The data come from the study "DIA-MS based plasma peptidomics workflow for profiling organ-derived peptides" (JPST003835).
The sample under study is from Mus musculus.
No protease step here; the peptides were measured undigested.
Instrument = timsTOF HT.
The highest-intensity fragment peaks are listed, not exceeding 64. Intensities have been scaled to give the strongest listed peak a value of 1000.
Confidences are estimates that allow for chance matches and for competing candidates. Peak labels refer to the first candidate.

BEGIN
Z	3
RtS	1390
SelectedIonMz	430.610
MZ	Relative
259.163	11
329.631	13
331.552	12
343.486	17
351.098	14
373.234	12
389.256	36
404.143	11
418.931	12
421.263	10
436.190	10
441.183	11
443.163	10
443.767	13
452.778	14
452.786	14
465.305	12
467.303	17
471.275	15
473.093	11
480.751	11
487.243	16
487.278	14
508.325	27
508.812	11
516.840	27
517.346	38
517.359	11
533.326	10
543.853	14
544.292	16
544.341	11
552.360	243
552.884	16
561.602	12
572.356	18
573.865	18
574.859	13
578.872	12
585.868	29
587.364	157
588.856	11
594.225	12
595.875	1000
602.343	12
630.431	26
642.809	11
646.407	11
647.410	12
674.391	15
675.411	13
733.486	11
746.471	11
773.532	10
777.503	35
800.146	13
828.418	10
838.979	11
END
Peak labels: 389.256: y3, 517.346: y4, 630.431: y5, 777.503: y6, 467.303: y7++, 516.840: y8++, 552.360: y9++, 595.875: y10++, 508.325: y8-NH3++, 543.853: y9-NH3++, 587.364: y10-NH3++
Top candidate: VSAVRFLKTLR
Match confidence: 99%
Formula: C59H104N18O14
Intensity explained: 73%
Backbone bonds with an ion: 8 of 10
From protein: Carnitine O-palmitoyltransferase 2, mitochondrial (Cpt2, P52825)
Residues: 157-167
Neutral mass: 1288.808 Da
Order taken from the database: T9-R11